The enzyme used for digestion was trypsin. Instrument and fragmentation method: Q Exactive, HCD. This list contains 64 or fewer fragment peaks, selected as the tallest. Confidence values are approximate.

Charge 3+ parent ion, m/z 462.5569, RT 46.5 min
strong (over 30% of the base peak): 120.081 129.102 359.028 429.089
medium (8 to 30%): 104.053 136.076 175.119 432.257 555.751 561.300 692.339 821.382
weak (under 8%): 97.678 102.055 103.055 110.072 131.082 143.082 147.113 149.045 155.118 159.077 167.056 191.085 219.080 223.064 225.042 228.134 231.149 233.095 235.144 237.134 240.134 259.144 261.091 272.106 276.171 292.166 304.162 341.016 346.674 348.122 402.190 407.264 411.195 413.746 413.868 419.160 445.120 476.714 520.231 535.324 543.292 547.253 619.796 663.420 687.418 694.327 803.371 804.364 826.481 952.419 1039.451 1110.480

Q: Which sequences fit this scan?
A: FKASMEMEKER (99%)

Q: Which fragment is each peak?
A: {"102.055": "immonium E", "104.053": "immonium M", "120.081": "immonium F", "175.119": "y1", "259.144": "b2-NH3", "276.171": "b2", "304.162": "y2", "346.674": "y5++", "348.122": "int. SME", "402.190": "y6-H2O++", "411.195": "y6++", "419.160": "int. ASME", "432.257": "y3", "476.714": "y7++", "520.231": "y8++", "543.292": "y4-H2O", "555.751": "y9++", "561.300": "y4", "619.796": "y10++", "692.339": "y5", "694.327": "b6", "803.371": "y6-H2O", "821.382": "y6", "952.419": "y7", "1039.451": "y8"}

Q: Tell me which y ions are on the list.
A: y1, y2, y3, y4, y5, y6, y7, y8, y9 and y10.

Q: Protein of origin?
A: Trichohyalin (LtaPh_2210000, A0A640KG94, Leishmania tarentolae), residues 270 to 280.

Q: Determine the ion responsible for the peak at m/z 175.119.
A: The signal at m/z 175.119 is annotated y1: the last residue (R), charge 1+.